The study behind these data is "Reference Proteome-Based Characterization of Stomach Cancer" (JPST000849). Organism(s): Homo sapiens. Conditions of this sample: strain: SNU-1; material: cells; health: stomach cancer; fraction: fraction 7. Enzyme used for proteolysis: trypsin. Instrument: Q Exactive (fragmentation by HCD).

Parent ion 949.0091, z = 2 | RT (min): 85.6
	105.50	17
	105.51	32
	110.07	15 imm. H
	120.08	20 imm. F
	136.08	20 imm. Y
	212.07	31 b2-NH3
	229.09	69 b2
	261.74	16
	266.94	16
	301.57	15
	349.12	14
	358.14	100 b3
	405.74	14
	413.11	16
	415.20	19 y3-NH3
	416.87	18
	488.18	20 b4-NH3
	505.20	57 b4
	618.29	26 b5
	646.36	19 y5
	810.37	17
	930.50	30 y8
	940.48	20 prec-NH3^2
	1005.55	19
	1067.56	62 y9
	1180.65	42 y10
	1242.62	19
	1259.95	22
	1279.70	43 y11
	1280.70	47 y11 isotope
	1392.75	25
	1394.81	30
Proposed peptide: NNEFIVIHNGIITNYK[Label:13C(6)15N(2)]
Confidence in the match: near certain
Mods: a heavy SILAC label on K16 | Matched intensity: 69% | Cleavages seen: 8 of 15 | Order not fixed by the main ion series: N9-I11, I12-K16